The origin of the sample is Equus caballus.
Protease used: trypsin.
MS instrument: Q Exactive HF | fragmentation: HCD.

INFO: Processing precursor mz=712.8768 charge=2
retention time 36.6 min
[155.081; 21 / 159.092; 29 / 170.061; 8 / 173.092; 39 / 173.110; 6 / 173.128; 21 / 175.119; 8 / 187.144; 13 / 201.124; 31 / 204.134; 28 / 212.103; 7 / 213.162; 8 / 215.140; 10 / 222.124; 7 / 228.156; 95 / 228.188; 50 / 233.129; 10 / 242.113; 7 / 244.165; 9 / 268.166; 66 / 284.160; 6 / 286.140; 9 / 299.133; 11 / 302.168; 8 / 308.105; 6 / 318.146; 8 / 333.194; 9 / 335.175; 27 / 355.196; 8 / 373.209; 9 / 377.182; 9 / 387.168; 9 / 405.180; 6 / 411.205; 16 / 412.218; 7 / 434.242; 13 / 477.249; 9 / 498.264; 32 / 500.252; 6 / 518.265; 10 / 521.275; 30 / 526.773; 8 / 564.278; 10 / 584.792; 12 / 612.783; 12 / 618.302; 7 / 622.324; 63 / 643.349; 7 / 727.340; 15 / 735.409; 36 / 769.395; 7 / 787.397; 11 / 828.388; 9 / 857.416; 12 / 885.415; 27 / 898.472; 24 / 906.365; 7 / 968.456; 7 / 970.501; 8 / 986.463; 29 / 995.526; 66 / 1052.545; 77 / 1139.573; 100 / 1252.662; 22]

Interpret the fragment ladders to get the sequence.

Precursor record: m/z 712.8768 | charge 2+ | neutral mass 1423.739 Da.

For the y series, read from the C-terminus and start from water plus a proton (19.018):
y2 204.134: +185.116 = maybe G + K; order not shown
y3 335.175: +131.041 = M
y4 434.242: +99.067 = V
y5 521.275: +87.033 = S
y6 622.324: +101.049 = T
y7 735.409: +113.085 = L/I
y8 898.472: +163.063 = Y
y9 995.526: +97.054 = P
y10 1052.545: +57.019 = G
y11 1139.573: +87.028 = S
y12 1252.662: +113.089 = L/I
What is left from the last y ion to MH+: 172.08 = maybe A + T; order not shown

b fragments, read from the N-terminus, starting with one proton (1.007):
b2 173.092: +172.085 = maybe A + T; order not shown
b4 373.209: +200.117 = maybe L/I + S, or T + V; order not shown

Putting the steps together: {172.085}LSGPYLTSVM{185.116}. This is not a full sequence. Each L may be isoleucine.

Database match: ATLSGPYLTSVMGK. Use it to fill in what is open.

The gap of 172.085 is AT, calculated 172.085.
The gap of 185.116 is GK, calculated 185.116.
The whole peptide comes to 1423.738 Da, against 1423.739 measured.

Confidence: very high
Fragment ions:
204.134,y2
335.175,y3
434.242,y4
521.275,y5
622.324,y6
735.409,y7
898.472,y8
995.526,y9
498.264,y9^2+
1052.545,y10
526.773,y10^2+
1139.573,y11
1252.662,y12
173.092,b2
373.209,b4
318.146,y3-NH3
518.265,y10-NH3^2+
155.081,b2-H2O
268.166,b3-H2O
355.196,b4-H2O
412.218,b5-H2O
173.128,int. LS-CO
187.144,int. TL-CO
201.124,int. LS
215.140,int. TL
242.113,int. SGP
405.180,int. SGPY